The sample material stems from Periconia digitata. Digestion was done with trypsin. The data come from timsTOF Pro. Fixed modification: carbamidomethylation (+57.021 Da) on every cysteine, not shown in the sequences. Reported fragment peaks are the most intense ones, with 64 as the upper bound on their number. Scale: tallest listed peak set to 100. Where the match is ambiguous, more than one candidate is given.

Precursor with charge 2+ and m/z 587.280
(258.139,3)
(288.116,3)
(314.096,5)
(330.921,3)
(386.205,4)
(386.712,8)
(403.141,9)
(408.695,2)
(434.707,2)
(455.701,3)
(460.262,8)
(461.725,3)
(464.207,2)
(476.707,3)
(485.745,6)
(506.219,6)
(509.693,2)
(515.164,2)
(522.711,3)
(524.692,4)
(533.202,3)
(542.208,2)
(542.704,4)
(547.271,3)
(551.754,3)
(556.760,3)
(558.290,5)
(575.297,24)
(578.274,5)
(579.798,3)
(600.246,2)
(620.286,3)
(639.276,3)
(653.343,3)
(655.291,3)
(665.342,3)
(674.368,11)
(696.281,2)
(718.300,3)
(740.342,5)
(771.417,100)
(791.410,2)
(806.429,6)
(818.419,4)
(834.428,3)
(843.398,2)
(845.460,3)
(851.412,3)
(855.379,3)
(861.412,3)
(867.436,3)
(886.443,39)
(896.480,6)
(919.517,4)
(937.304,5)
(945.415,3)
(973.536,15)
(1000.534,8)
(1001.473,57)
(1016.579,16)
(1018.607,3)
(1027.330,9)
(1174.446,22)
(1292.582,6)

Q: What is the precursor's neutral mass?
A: 1172.545 Da, where the mass equals 2 times (m/z − 1.00728).

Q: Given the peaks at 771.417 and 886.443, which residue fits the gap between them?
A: A residue mass of 115.027, that of aspartate (D), matches the observed gap of 115.026.

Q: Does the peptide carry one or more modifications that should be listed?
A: No, there is none to report.

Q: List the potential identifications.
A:
1. ATDDPVDLAEK (very strong, 99%)

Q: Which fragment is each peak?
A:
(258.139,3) [y2-H2O+]
(288.116,3) [b3+]
(314.096,5) [?]
(330.921,3) [?]
(386.205,4) [?]
(386.712,8) [?]
(403.141,9) [b4+]
(408.695,2) [?]
(434.707,2) [?]
(455.701,3) [?]
(460.262,8) [?]
(461.725,3) [?]
(464.207,2) [?]
(476.707,3) [?]
(485.745,6) [?]
(506.219,6) [?]
(509.693,2) [?]
(515.164,2) [?]
(522.711,3) [?]
(524.692,4) [?]
(533.202,3) [?]
(542.208,2) [?]
(542.704,4) [?]
(547.271,3) [?]
(551.754,3) [?]
(556.760,3) [?]
(558.290,5) [?]
(575.297,24) [y5+]
(578.274,5) [p-H2O++]
(579.798,3) [?]
(600.246,2) [?]
(620.286,3) [?]
(639.276,3) [?]
(653.343,3) [?]
(655.291,3) [?]
(665.342,3) [?]
(674.368,11) [y6+]
(696.281,2) [b7-H2O+]
(718.300,3) [?]
(740.342,5) [?]
(771.417,100) [y7+]
(791.410,2) [?]
(806.429,6) [?]
(818.419,4) [?]
(834.428,3) [?]
(843.398,2) [?]
(845.460,3) [?]
(851.412,3) [?]
(855.379,3) [?]
(861.412,3) [?]
(867.436,3) [?]
(886.443,39) [y8+]
(896.480,6) [?]
(919.517,4) [?]
(937.304,5) [?]
(945.415,3) [?]
(973.536,15) [?]
(1000.534,8) [?]
(1001.473,57) [y9+]
(1016.579,16) [?]
(1018.607,3) [?]
(1027.330,9) [?]
(1174.446,22) [?]
(1292.582,6) [?]